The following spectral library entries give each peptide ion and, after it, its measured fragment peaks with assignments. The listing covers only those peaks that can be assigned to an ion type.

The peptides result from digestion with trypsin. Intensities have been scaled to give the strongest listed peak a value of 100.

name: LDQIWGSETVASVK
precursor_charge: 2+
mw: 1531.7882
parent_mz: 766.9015
ms2:
  159.092: 12  # immonium W
  229.118: 14  # b(2)
  329.182: 8  # a(3)
  333.214: 7  # y(3)
  357.177: 62  # b(3)
  404.249: 11  # y(4)
  470.264: 8  # b(4)
  503.320: 8  # y(5)
  820.440: 12  # y(8)
  877.463: 61  # y(9)
  1045.524: 8  # y(10)-H2O
  1063.541: 100  # y(10)
  1176.622: 18  # y(11)
  1286.656: 17  # y(12)-H2O
  1287.627: 6  # b(12)
Reliability: 99%

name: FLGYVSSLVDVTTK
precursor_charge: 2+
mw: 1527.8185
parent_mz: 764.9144
ms2:
  120.081: 52  # immonium F
  129.102: 74  # y(1)-H2O
  136.075: 14  # immonium Y
  147.113: 14  # y(1)
  193.097: 7  # internal GY-CO
  221.092: 6  # internal GY
  233.165: 64  # a(2)
  248.162: 4  # y(2)
  261.160: 32  # b(2)
  318.183: 35  # b(3)
  320.158: 7  # internal GYV
  334.177: 8  # internal LGY
  349.209: 13  # y(3)
  448.278: 11  # y(4)
  453.251: 26  # a(4)
  481.244: 8  # b(4)
  563.305: 15  # y(5)
  662.371: 16  # y(6)
  775.456: 12  # y(7)
  862.488: 24  # y(8)
  931.510: 5  # y(9)-H2O
  949.520: 100  # y(9)
  1048.588: 63  # y(10)
  1211.656: 12  # y(11)
  1250.655: 10  # y(12)-H2O
  1268.674: 85  # y(12)
Reliability: 99%

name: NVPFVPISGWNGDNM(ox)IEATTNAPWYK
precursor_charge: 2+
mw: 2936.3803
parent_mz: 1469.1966
ms2:
  129.102: 20  # y(1)-H2O
  147.113: 6  # y(1)
  159.092: 5  # immonium W
  186.123: 24  # a(2)
  214.119: 17  # b(2)
  298.177: 7  # internal PIS
  310.178: 20  # y(2)
  311.169: 11  # b(3)
  344.197: 98  # internal VPF
  430.244: 6  # a(4)
  447.203: 9  # internal PWY
  458.240: 41  # b(4)
  496.255: 7  # y(3)
  529.315: 19  # a(5)
  541.278: 9  # internal PISGW
  554.337: 11  # internal PFVPI
  557.310: 35  # b(5)
  593.309: 100  # y(4)
  655.321: 12  # internal PISGWN
  664.345: 25  # y(5)
  778.389: 17  # y(6)
  879.437: 28  # y(7)
  980.484: 31  # y(8)
  1051.520: 35  # y(9)
  1180.559: 38  # y(10)
  1293.635: 15  # y(11)
  1440.687: 5  # y(12)
  1490.728: 7  # y(13)-CH4SO
  1554.735: 11  # y(13)
  1662.779: 6  # y(15)-CH4SO
Reliability: 99%

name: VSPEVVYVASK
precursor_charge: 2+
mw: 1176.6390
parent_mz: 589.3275
ms2:
  102.057: 4  # immonium E
  136.075: 12  # immonium Y
  171.111: 5  # internal VA
  187.107: 15  # b(2)
  227.104: 47  # internal PE
  234.145: 12  # y(2)
  305.182: 15  # y(3)
  326.172: 22  # internal PEV
  362.208: 7  # internal VVY
  404.252: 10  # y(4)
  413.204: 4  # b(4)
  425.241: 10  # internal PEVV
  491.253: 3  # internal EVVY
  512.271: 3  # b(5)
  567.314: 25  # y(5)
  666.382: 39  # y(6)
  687.374: 7  # internal PEVVYV
  765.451: 62  # y(7)
  876.483: 5  # y(8)-H2O
  894.494: 47  # y(8)
  973.541: 7  # y(9)-H2O
  991.548: 100  # y(9)
  1078.579: 4  # y(10)
Reliability: 99%

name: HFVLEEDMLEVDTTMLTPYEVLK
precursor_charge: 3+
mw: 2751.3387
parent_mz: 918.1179
ms2:
  102.055: 18  # immonium E
  104.053: 22  # immonium M
  110.070: 22  # immonium H
  120.081: 38  # immonium F
  136.076: 64  # immonium Y
  147.113: 17  # y(1)
  557.766: 18  # b(9)^2
  622.286: 19  # b(10)^2
  626.333: 15  # b(5)
  748.428: 75  # y(6)
  755.363: 14  # b(6)
  849.474: 75  # y(7)
  870.396: 65  # b(7)
  962.556: 50  # y(8)
  1001.440: 100  # b(8)
  1093.599: 33  # y(9)
  1114.523: 54  # b(9)
  1194.646: 26  # y(10)
  1243.572: 82  # b(10)
  1342.630: 16  # b(11)
  1410.724: 20  # y(12)
  1641.748: 30  # b(14)-H2O
Reliability: 99%

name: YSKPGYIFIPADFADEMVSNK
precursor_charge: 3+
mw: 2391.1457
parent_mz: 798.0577
ms2:
  120.081: 53  # immonium F
  129.101: 29  # y(1)-H2O
  136.076: 16  # immonium Y
  147.113: 9  # y(1)
  284.124: 26  # internal PAD
  318.145: 9  # internal PGY
  431.228: 8  # internal PGYI
  502.229: 5  # internal PADFA
  578.299: 25  # y(5)
  617.255: 7  # internal PADFAD
  678.330: 4  # b(6)-H2O
  689.332: 7  # y(6)-H2O
  691.383: 11  # internal PGYIFI
  696.334: 13  # b(6)
  707.337: 20  # y(6)
  781.426: 6  # a(7)
  791.406: 6  # b(7)-H2O
  809.421: 28  # b(7)
  822.365: 20  # y(7)
  843.406: 6  # b(15)^2
  893.402: 24  # y(8)
  928.494: 9  # a(8)
  938.476: 11  # b(8)-H2O
  956.487: 44  # b(8)
  1040.476: 18  # y(9)
  1051.559: 6  # b(9)-H2O
  1069.571: 22  # b(9)
  1155.498: 27  # y(10)
  1226.539: 16  # y(11)
  1305.589: 5  # y(12)-H2O
  1323.587: 100  # y(12)
  1334.688: 8  # b(12)-H2O
Reliability: 99%